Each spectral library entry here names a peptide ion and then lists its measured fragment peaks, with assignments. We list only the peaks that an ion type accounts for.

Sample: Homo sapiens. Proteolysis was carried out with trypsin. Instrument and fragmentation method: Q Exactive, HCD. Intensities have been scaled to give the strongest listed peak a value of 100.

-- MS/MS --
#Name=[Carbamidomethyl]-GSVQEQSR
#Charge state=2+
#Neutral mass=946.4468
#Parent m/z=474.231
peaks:
101.071 17.2 imm(Q)
112.087 3.8 imm(R-NH3)
158.092 6.9 y1-NH3
159.113 22.0 internal-SV-CO
174.088 14.0 a2
175.119 17.1 y1
184.072 83.4 b2-H2O
187.108 7.3 internal-SV
202.082 42.0 b2
228.135 9.8 internal-VQ
240.098 3.8 internal-QE-H2O
245.125 4.7 y2-NH3
258.108 7.2 internal-QE
262.151 13.7 y2
283.140 27.0 b3-H2O
315.153 9.8 y5-H2O++
324.160 4.5 y5++
373.184 6.3 y3-NH3
390.210 22.0 y3
501.241 4.2 y4-H2O
519.253 48.1 y4
629.302 9.8 y5-H2O
630.286 24.8 y5-NH3
647.311 100.0 y5
746.379 59.0 y6
833.414 6.1 y7
Reliability: highly likely, 90%

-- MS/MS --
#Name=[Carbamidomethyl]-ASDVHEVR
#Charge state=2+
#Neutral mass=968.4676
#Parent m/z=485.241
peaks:
101.071 100.0 a1
102.055 4.2 imm(E)
110.071 34.7 imm(H)
175.119 27.1 y1
188.102 11.9 a2
198.088 13.8 b2-H2O
216.098 16.0 b2
267.108 4.9 internal-HE
270.647 10.8 y4++
274.187 28.8 y2
311.173 5.6 y5-H2O++
313.115 7.2 b3-H2O
320.183 11.6 y5++
331.125 19.0 b3
403.232 15.5 y3
421.212 8.1 y7++
540.289 39.5 y4
639.357 24.9 y5
754.381 31.3 y6
841.414 34.7 y7
Reliability: highly likely, 85%

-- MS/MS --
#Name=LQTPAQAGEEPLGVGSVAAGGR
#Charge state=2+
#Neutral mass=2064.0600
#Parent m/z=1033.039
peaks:
101.071 17.3 imm(Q)
141.102 5.6 internal-PA-CO
169.097 10.6 internal-PA
175.119 12.2 y1
200.103 5.7 internal-AQ
225.123 11.8 b2-NH3
230.113 8.6 internal-QT
232.141 8.4 y2
242.150 73.7 b2
252.134 11.9 internal-TPA-H2O
270.144 10.0 internal-TPA
289.162 31.5 y3
297.156 60.5 internal-PAQ
325.188 4.3 b3-H2O
326.173 4.6 b3-NH3
343.198 31.8 b3
360.199 26.6 y4
368.195 17.4 internal-PAQA
398.203 13.6 internal-QTPA
425.211 3.9 internal-PAQAG
431.236 25.4 y5
493.275 5.0 b5-H2O
511.286 4.0 b5
554.254 12.8 internal-PAQAGE
617.339 4.7 y7
621.332 11.4 b6-H2O
622.324 4.1 b6-NH3
639.344 9.1 b6
674.358 58.0 y8
692.364 9.7 b7-H2O
710.379 9.0 b7
773.422 5.7 y9
830.450 38.6 y10
861.940 30.5 y19++
912.461 11.3 y20++
1024.019 4.4 precursor-H2O++
1025.471 10.1 b10
1040.584 100.0 y12
1169.613 27.9 y13
1298.656 14.0 y14
1355.694 57.0 y15
1426.725 55.5 y16
1554.772 10.3 y17
1555.782 11.5 y17 iso1
1625.797 4.0 y18
1722.873 28.4 y19
Reliability: almost certain, 99%

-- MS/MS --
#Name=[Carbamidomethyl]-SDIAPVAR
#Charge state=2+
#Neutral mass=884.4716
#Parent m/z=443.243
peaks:
117.066 57.6 a1
157.134 11.2 internal-IA-CO
158.093 11.4 y1-NH3
169.133 12.9 internal-PV-CO
175.119 47.0 y1
185.129 15.2 internal-IA
197.129 14.8 internal-PV
201.124 12.0 internal-DI-CO
221.643 10.4 y4++
229.119 6.8 internal-DI
232.093 23.8 a2
242.077 44.0 b2-H2O
260.088 100.0 b2
268.165 7.8 internal-APV
373.172 15.2 b3
513.315 94.0 y5
626.399 66.2 y6
741.427 18.1 y7
Reliability: highly likely, 90%

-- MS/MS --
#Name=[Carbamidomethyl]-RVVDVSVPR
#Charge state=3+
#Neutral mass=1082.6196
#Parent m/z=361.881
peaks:
112.087 6.9 imm(R-NH3)
136.590 1.9 y2++
157.108 2.0 y1-H2O
158.092 6.3 y1-NH3
159.113 22.1 internal-VS-CO
169.097 1.8 internal-VS-H2O
175.119 41.5 y1
186.136 2.7 a1
187.108 11.5 internal-VS
214.130 5.9 b1
215.103 4.4 internal-VD
254.160 3.0 y2-H2O
255.145 30.4 y2-NH3
272.172 77.3 y2
285.203 10.5 a2
313.198 19.4 b2
371.240 18.7 y3
384.273 5.5 a3
412.267 11.5 b3
440.262 1.8 y4-H2O
458.272 68.9 y4
510.266 2.1 b4-NH3
527.294 100.0 b4
557.340 5.4 y5
626.363 11.5 b5
672.367 2.7 y6
685.403 2.5 a6
695.384 12.4 b6-H2O
713.395 7.3 b6
Reliability: highly likely, 85%

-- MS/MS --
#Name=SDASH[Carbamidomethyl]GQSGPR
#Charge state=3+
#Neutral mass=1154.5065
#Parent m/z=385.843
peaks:
110.071 83.8 imm(H)
112.087 9.4 imm(R-NH3)
131.081 35.2 internal-AS-CO
158.092 15.6 y1-NH3
159.076 58.3 internal-AS
175.071 80.9 a2
175.119 30.8 y1
187.071 12.2 internal-DA
203.066 57.8 b2
252.108 12.4 internal-H[Carbamidomethyl]G
254.123 7.6 internal-SH[Carbamidomethyl]-CO
255.145 17.1 y2-NH3
272.172 13.7 y2
282.119 39.6 internal-SH[Carbamidomethyl]
312.167 8.2 y3-NH3
329.192 14.2 y3
335.146 8.8 internal-ASH[Carbamidomethyl]-H2O
353.155 12.7 internal-ASH[Carbamidomethyl]
398.196 69.5 y7++
416.226 26.7 y4
441.712 43.1 y8++
468.723 6.1 y9-NH3++
477.232 50.1 y9++
525.740 8.7 y10-H2O++
526.235 7.1 y10-NH3++
534.744 37.8 y10++
544.285 13.4 y5
584.274 8.5 y6-NH3
601.305 100.0 y6
795.387 14.0 y7
Reliability: highly likely, 90%